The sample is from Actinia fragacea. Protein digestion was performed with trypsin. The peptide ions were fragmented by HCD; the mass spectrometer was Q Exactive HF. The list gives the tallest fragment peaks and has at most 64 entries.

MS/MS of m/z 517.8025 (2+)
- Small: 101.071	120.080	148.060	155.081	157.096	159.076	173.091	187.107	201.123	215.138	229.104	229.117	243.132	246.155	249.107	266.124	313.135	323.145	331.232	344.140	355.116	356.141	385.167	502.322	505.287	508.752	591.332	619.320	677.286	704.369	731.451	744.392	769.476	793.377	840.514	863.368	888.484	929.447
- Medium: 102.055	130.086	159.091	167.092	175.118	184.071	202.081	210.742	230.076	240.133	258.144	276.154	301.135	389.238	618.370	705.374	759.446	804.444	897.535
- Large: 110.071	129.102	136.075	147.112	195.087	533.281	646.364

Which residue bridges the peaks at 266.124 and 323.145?
The separation is 57.021, consistent with glycine (G) at residue mass 57.021.

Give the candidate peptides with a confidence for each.
- HGAGPLLLEK, 99%

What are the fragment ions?
147.112 = y1 +K, 276.154 = y2 +E, 389.238 = y3 +L, 502.322 = y4 +L, 769.476 = y7 +GPL, 840.514 = y8 +A, 897.535 = y9 +G, 195.087 = b2 +HG, 266.124 = b3 +A, 323.145 = b4 +G, 533.281 = b6 +PL, 646.364 = b7 +L, 759.446 = b8 +L, 888.484 = b9 +E, 129.102 = y1-18, 130.086 = y1-17, 258.144 = y2-18, 167.092 = a2, 505.287 = a6, 618.370 = a7, 731.451 = a8, 155.081 = int GP, 215.138 = int LE-28, 243.132 = int LE, 102.055 = Imm-E, 110.071 = Imm-H

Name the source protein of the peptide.
Mucin-5AC-like (LOC116289460, A0A6P8H780, Actinia tenebrosa), residues 653 to 662.